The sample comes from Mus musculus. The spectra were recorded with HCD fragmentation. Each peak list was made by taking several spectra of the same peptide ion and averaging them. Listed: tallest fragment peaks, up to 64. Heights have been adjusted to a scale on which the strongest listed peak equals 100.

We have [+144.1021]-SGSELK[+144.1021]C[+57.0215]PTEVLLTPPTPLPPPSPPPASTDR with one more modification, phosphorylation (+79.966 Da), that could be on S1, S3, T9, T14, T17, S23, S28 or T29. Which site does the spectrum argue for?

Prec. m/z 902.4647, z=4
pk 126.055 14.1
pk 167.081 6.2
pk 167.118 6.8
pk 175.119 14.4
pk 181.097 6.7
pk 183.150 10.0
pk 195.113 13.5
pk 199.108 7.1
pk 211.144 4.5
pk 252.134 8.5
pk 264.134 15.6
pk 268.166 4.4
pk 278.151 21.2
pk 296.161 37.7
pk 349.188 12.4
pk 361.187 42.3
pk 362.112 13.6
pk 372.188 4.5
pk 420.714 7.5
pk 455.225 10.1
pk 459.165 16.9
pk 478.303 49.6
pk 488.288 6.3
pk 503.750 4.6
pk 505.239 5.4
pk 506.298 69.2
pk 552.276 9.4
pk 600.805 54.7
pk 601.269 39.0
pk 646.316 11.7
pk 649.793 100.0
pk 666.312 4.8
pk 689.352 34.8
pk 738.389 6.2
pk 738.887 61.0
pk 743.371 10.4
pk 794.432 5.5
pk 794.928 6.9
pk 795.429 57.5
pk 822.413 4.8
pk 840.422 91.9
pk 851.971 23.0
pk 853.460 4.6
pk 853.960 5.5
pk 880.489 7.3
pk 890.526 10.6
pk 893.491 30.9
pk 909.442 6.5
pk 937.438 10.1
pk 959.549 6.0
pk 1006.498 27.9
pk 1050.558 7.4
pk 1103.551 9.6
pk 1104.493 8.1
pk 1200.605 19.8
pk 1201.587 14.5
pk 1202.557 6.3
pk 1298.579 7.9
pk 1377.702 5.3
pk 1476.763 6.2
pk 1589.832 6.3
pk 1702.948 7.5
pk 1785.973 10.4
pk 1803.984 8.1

With the modification at S23, the peptide reads [+144.1021]-SGSELK[+144.1021]C[+57.0215]PTEVLLTPPTPLPPPS[+79.9663]PPPASTDR. Checked against y6 at 646.316, y7 at 743.371 and y8 at 840.422: S23 fits, no fit for S28. y11²⁺ at 601.269, y12²⁺ at 649.793 and y12 at 1298.579: consistent with S23, not with T17. Checked against y6 at 646.316, y7 at 743.371 and y8 at 840.422: S23 fits, no fit for T29.

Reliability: very high
Ion assignments:
- y1, 175.119
- y6, 646.316
- y7, 743.371
- y7²⁺, 372.188
- y8, 840.422
- y8²⁺, 420.714
- y11²⁺, 601.269
- y12, 1298.579
- y12²⁺, 649.793
- b4, 505.239
- b6, 890.526
- b7, 1050.558
- b10, 1377.702
- b10²⁺, 689.352
- b11, 1476.763
- b11²⁺, 738.887
- b12, 1589.832
- b12²⁺, 795.429
- b13, 1702.948
- b13²⁺, 851.971
- b14, 1803.984
- y8-H2O, 822.413
- y9-H3PO4, 909.442
- y9-H3PO4²⁺, 455.225
- y10-H3PO4, 1006.498
- y10-H3PO4²⁺, 503.750
- y11-H3PO4, 1103.551
- y11-H3PO4²⁺, 552.276
- y12-H3PO4, 1200.605
- y12-H3PO4²⁺, 600.805
- y17-H3PO4²⁺, 853.460
- b14-H2O, 1785.973
- b14-H2O²⁺, 893.491
- int. PP-CO, 167.118
- int. PT-H2O, 181.097
- int. PL-CO, 183.150
- int. PP, 195.113
- int. PT, 199.108
- int. PL, 211.144
- int. TPP-H2O, 278.151
- int. TPP, 296.161
- int. PPS[+79.9663], 362.112
- int. PPPS[+79.9663], 459.165
- int. PPTPL, 506.298
- y17-H3PO4²⁺ 13C, 853.960